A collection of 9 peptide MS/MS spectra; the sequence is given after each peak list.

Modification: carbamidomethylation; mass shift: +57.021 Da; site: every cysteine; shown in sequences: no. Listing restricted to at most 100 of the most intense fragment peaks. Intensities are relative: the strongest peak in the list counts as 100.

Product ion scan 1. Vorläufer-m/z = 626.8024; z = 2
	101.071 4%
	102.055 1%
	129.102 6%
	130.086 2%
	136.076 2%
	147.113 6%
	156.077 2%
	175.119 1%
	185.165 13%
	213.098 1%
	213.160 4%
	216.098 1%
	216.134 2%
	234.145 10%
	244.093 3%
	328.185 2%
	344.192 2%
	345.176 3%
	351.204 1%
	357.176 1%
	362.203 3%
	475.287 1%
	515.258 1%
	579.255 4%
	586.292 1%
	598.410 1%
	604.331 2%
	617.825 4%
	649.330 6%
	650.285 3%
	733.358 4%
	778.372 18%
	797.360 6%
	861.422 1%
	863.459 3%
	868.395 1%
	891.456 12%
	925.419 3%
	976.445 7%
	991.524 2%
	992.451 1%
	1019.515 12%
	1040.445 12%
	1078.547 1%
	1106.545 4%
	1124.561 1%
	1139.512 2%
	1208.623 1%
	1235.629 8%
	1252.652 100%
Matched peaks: 129.102 y1-H2O, 130.086 y1-NH3, 147.113 y1, 185.165 a2, 213.160 b2, 328.185 b3, 344.192 y4-CH4SO, 515.258 y6-CH4SO, 579.255 y6, 586.292 y7-CH4SO, 650.285 y7, 733.358 y8-CH4SO, 797.360 y8, 861.422 y10-CH4SO, 868.395 y9, 925.419 y10, 976.445 y11-CH4SO, 1040.445 y11, 1139.512 y12
Peptide: IVDGAFAGNGGM(ox)K
Confidence: confident, 99%
Other candidates: -
Precursor error: -1.2 ppm | Bond coverage: 8 of 12 | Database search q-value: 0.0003 | Stretches of unproven order: G8-M12

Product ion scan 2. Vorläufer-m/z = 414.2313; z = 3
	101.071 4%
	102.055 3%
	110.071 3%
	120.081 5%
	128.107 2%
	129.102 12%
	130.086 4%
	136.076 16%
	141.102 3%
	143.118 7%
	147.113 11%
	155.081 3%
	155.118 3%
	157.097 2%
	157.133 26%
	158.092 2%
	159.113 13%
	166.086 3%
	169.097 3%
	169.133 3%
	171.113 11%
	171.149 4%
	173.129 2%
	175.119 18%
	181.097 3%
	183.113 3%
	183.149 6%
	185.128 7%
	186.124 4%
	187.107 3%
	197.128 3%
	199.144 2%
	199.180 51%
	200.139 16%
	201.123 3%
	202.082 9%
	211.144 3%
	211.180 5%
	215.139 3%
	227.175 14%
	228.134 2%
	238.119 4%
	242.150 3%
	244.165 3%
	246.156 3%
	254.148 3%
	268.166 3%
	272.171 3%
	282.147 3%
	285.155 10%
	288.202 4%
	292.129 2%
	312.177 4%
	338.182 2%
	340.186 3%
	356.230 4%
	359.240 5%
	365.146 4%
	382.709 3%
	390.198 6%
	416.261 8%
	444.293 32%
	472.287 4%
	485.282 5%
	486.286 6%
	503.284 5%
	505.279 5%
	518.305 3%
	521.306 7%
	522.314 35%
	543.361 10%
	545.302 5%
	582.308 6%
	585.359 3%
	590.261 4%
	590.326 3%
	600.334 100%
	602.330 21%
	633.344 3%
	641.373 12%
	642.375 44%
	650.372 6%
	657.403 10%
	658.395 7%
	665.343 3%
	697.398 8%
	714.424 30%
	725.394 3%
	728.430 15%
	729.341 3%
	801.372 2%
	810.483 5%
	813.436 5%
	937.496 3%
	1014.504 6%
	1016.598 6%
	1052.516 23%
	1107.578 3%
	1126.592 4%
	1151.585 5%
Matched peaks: 101.071 Imm-Q, 110.071 Imm-H, 136.076 Imm-Y, 158.092 y1-NH3, 175.119 y1, 199.180 a2, 227.175 b2, 312.177 y2, 365.146 internal SNY, 522.314 y4, 633.344 y5-NH3, 650.372 y5, 813.436 y6, 1014.504 y8
Peptide: IISNYQPLHR
Confidence: confident, 99%
Other candidates: -
Precursor error: -0.3 ppm | Bond coverage: 6 of 9 | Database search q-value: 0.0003 | Stretches of unproven order: S3-N4, P7-L8

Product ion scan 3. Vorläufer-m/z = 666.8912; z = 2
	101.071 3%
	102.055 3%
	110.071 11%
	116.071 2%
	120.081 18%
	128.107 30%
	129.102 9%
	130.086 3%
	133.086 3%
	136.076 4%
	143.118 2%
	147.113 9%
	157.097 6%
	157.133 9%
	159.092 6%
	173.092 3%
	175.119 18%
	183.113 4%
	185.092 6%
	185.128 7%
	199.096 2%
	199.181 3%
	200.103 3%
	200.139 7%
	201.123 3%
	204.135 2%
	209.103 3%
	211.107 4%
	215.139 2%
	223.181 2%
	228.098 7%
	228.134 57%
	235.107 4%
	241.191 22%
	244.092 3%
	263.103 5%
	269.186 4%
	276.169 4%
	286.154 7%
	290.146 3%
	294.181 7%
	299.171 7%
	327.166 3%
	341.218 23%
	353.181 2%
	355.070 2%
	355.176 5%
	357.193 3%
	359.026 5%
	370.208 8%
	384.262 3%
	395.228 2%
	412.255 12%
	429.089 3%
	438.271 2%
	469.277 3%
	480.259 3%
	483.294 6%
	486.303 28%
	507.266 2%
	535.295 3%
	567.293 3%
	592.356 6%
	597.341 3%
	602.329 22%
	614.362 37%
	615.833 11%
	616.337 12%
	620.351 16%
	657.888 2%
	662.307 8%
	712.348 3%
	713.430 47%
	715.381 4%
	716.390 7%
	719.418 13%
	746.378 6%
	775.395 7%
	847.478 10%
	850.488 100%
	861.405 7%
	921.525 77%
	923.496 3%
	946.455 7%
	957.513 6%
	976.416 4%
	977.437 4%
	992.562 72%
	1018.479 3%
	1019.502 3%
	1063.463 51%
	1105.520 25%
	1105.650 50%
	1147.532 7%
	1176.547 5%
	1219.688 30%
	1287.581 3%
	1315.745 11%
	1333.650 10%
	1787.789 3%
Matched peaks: 101.071 Imm-Q, 110.071 Imm-H, 157.133 internal LA-CO, 175.119 y1, 185.128 internal LA, 200.139 a2, 209.103 internal AH, 211.107 b2-NH3, 215.139 internal IT, 228.134 b2, 276.169 y2, 299.171 internal NLA, 341.218 b3, 370.208 internal NLAA, 384.262 a4, 395.228 b4-NH3, 412.255 b4, 438.271 internal VQPI, 469.277 y4-NH3, 483.294 b5, 486.303 y4, 592.356 a6, 597.341 y5-NH3, 614.362 y5, 620.351 b6, 657.888 p-H2O²⁺, 713.430 y6, 719.418 b7, 847.478 b8, 850.488 y7, 921.525 y8, 992.562 y9, 1105.650 y10, 1219.688 y11
Peptide: LNLAAHVQPITR
Confidence: confident, 99%
Other candidates: -
Precursor error: +0.4 ppm | Bond coverage: 10 of 11 | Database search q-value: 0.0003 | Stretches of unproven order: P9-I10

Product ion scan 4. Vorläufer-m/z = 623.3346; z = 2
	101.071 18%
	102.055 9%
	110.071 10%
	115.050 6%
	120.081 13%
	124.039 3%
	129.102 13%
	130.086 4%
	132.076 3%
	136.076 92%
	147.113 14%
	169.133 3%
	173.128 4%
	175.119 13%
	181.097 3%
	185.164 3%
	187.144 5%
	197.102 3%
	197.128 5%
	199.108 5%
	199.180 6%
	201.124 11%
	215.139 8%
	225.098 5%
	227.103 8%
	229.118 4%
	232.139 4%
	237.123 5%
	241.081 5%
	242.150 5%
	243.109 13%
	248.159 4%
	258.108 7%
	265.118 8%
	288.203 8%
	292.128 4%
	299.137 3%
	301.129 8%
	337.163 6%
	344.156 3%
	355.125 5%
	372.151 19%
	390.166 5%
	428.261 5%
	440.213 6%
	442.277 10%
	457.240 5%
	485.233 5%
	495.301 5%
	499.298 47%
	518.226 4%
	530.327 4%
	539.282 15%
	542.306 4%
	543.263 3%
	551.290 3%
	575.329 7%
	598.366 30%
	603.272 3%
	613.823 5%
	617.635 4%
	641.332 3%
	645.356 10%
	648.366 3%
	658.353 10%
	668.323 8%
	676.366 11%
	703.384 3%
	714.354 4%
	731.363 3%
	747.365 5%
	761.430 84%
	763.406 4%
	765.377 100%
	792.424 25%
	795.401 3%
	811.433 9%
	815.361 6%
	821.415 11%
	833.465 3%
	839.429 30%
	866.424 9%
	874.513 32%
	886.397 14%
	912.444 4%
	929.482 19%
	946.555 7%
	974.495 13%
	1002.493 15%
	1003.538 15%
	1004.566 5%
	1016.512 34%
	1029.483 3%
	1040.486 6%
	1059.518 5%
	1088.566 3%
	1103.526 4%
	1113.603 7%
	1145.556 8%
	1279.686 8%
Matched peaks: 101.071 Imm-Q, 102.055 Imm-E, 115.050 b2, 136.076 Imm-Y, 175.119 y1, 225.098 b3-H2O, 232.139 y2, 243.109 b3, 344.156 a4, 355.125 b4-NH3, 372.151 b4, 442.277 y4, 457.240 a5, 485.233 b5, 499.298 y5, 598.366 y6, 747.365 b7, 761.430 y7, 874.513 y8, 1113.603 y10-H2O
Peptide: GGQEIYVGPLGR
Confidence: confident, 99%
Other candidates: -
Precursor error: +2.7 ppm | Bond coverage: 9 of 11 | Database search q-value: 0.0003 | Stretches of unproven order: P9-L10

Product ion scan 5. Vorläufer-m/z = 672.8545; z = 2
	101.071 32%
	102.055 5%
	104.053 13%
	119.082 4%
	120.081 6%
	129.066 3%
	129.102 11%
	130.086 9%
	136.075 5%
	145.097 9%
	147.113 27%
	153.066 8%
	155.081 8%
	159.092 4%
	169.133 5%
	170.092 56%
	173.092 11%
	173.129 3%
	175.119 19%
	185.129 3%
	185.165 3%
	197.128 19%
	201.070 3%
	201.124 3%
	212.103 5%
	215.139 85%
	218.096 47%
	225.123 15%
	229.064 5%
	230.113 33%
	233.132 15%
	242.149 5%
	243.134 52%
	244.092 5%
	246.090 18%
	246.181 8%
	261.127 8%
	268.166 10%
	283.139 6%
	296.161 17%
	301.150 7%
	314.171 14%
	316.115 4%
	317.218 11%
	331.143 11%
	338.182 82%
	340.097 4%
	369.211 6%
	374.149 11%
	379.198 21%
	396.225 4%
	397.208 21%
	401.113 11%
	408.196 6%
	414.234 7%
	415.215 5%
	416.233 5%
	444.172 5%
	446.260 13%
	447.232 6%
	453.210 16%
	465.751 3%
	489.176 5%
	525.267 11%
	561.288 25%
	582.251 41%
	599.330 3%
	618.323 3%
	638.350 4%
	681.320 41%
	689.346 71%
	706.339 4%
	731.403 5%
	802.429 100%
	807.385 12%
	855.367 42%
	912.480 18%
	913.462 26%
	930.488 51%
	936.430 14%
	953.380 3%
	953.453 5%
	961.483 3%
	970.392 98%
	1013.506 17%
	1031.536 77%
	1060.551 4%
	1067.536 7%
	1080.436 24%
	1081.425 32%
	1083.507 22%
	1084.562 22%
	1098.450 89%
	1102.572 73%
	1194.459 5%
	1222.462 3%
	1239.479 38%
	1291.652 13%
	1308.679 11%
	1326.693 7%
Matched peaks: 101.071 Imm-Q, 102.055 a1, 129.102 y1-H2O, 130.086 y1-NH3, 145.097 internal AT-CO, 147.113 y1, 155.081 internal AT-H2O, 173.092 internal AT, 185.129 internal LA, 212.103 internal TQ-H2O, 215.139 a2, 225.123 b2-H2O, 230.113 internal TQ, 242.149 internal QI, 243.134 b2, 244.092 internal QD, 246.181 y2, 283.139 internal ATQ-H2O, 296.161 b3-H2O, 301.150 internal ATQ, 314.171 b3, 316.115 internal DEA, 317.218 y3, 397.208 b4-H2O, 414.234 internal LATQ, 415.215 b4, 444.172 internal QDEA, 446.260 y4, 465.751 y8²⁺, 525.267 b5-H2O, 561.288 y5, 599.330 y11-H2O²⁺, 638.350 b6-H2O, 689.346 y6, 802.429 y7, 912.480 y8-H2O, 913.462 y8-NH3, 930.488 y8, 1031.536 y9, 1084.562 y10-H2O, 1102.572 y10
Peptide: ELATQIQDEAVK
Confidence: confident, 99%
Other candidates: -
Precursor error: +0.9 ppm | Bond coverage: 10 of 11 | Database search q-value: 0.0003 | Stretches of unproven order: E1-L2

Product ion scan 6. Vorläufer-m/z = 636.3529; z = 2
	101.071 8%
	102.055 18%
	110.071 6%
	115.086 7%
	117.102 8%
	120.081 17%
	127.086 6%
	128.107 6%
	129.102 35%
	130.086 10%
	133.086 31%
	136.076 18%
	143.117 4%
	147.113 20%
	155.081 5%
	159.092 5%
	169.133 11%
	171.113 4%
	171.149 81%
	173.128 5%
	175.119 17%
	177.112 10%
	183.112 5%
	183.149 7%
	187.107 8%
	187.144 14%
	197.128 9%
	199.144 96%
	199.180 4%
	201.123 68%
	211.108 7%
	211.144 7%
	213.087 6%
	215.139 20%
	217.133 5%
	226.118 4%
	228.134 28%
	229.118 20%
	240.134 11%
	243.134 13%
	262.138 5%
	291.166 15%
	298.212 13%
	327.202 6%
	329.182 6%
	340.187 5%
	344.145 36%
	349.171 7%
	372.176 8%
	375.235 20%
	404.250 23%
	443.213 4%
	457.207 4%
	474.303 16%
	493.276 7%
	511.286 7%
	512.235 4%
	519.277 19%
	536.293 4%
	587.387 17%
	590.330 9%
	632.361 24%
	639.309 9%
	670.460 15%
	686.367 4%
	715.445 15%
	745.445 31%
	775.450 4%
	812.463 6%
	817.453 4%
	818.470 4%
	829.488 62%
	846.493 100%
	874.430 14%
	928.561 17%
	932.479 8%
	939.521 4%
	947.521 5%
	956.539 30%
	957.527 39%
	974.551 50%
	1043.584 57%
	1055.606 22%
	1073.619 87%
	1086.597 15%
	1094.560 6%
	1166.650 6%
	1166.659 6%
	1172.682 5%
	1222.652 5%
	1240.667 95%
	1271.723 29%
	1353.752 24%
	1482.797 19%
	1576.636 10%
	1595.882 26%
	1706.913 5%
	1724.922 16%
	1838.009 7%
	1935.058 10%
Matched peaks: 101.071 Imm-Q, 175.119 y1, 201.123 a2, 211.108 b2-H2O, 229.118 b2, 344.145 b3, 375.235 y3, 443.213 b4, 474.303 y4, 587.387 y5, 715.445 y6, 812.463 y7-NH3, 829.488 y7, 928.561 y8, 1043.584 y9
Peptide: DIDVNQLVSLR
Confidence: confident, 99%
Other candidates: -
Precursor error: +2.5 ppm | Bond coverage: 8 of 10 | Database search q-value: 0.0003 | Stretches of unproven order: D1-I2, S9-L10

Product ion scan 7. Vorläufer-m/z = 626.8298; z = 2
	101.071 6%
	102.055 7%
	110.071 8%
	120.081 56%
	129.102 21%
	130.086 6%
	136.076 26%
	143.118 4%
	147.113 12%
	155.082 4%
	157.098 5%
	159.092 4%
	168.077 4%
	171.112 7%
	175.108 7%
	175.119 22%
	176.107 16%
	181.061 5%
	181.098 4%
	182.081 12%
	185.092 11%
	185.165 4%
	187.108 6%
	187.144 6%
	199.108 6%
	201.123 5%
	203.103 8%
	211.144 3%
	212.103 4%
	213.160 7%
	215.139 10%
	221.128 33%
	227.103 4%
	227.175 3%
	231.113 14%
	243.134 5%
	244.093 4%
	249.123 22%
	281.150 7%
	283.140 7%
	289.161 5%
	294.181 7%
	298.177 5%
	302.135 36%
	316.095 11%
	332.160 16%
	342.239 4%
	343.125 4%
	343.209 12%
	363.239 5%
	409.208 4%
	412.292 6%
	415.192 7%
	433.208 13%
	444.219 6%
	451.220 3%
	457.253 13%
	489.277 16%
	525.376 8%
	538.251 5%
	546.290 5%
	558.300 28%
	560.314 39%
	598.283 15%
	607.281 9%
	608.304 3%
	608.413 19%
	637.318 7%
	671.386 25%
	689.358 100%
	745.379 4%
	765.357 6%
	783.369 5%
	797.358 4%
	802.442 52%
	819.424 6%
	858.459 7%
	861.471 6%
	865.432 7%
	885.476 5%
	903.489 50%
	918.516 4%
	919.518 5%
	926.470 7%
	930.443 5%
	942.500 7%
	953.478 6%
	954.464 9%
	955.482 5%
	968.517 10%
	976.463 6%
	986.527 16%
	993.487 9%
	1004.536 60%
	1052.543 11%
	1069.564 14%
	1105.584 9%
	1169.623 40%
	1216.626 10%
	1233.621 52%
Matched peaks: 102.055 Imm-E, 120.081 Imm-F, 175.108 internal TT-CO, 175.119 y1, 185.092 internal TT-H2O, 187.144 internal TI-CO, 201.123 internal SL, 203.103 internal TT, 215.139 internal TI, 221.128 a2, 231.113 b2-H2O, 243.134 internal IE, 249.123 b2, 289.161 y2, 332.160 b3-H2O, 433.208 b4-H2O, 451.220 b4, 489.277 y4, 546.290 b5-H2O, 560.314 y5, 689.358 y6, 802.442 y7, 885.476 y8-H2O, 903.489 y8, 986.527 y9-H2O, 1004.536 y9, 1105.584 y10
Peptide: FTTTIEASLNR
Confidence: confident, 99%
Other candidates: -
Precursor error: -0.7 ppm | Bond coverage: 9 of 10 | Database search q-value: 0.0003 | Stretches of unproven order: S8-L9

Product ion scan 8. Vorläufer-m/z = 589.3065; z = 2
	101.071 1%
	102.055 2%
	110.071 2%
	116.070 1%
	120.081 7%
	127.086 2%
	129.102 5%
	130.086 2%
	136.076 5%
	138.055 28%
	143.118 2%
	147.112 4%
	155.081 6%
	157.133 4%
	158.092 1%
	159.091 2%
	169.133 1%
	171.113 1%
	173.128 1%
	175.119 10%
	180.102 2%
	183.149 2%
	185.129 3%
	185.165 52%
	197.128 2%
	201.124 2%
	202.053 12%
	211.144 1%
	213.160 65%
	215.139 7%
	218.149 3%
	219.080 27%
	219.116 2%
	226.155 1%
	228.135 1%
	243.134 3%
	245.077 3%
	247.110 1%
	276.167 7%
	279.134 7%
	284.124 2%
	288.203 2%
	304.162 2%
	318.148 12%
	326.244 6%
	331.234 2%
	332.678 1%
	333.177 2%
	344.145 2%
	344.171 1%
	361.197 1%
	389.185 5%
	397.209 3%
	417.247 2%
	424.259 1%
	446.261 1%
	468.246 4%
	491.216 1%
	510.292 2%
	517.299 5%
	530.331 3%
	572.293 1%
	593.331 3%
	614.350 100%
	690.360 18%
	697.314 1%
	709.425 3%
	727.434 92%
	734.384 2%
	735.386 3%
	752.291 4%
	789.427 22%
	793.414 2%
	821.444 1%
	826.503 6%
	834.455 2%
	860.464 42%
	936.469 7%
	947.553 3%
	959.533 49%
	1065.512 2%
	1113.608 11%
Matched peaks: 102.055 Imm-E, 155.081 b2-CH4SO, 158.092 y1-NH3, 175.119 y1, 219.080 b2, 304.162 y2, 318.148 b3, 389.185 b4, 417.247 y3, 530.331 y4, 690.360 y5, 789.427 y6, 860.464 y7, 959.533 y8
Peptide: AM(ox)VAVCLLER
Confidence: confident, 99%
Other candidates: -
Precursor error: -0.9 ppm | Bond coverage: 8 of 9 | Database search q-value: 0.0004 | Stretches of unproven order: A1-M2

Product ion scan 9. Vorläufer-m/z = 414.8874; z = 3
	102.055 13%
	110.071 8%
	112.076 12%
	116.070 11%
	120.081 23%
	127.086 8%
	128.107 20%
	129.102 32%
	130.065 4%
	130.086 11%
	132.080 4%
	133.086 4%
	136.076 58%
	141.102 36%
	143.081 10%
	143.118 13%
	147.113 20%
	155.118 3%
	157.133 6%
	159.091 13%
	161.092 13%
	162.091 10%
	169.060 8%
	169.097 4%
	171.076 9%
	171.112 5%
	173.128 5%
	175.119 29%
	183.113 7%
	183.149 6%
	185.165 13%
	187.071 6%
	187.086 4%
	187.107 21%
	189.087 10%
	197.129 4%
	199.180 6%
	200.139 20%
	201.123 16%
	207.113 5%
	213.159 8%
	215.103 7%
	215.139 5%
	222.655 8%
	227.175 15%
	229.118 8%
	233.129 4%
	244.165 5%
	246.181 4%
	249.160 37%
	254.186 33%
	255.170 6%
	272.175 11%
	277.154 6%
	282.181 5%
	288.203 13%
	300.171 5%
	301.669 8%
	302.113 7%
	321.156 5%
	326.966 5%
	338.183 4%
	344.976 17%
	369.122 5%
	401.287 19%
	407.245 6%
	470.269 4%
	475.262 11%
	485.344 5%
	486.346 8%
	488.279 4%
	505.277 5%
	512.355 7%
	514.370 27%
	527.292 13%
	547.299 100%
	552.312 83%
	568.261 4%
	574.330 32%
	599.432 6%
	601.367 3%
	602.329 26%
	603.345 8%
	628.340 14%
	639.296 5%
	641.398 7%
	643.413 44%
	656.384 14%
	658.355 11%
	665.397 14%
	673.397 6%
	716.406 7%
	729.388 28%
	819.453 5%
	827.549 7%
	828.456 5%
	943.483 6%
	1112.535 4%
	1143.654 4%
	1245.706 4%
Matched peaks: 110.071 Imm-H, 129.102 y1-H2O, 130.086 y1-NH3, 147.113 y1, 159.091 Imm-W, 246.181 y2, 272.175 a2, 300.171 b2, 470.269 y4, 527.292 y5, 628.340 y6, 729.388 y7, 828.456 y8, 943.483 y9, 1112.535 y10-NH3
Peptide: LWDVTTGSHVK
Confidence: fairly confident, 90%
Other candidates: -
Precursor error: -0.1 ppm | Bond coverage: 8 of 10 | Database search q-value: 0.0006 | Stretches of unproven order: L1-W2, S8-H9

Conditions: Sample: Nicotiana benthamiana. Proteolysis: trypsin. Where isotope peaks gave a fragment's charge, it was converted to its singly charged m/z.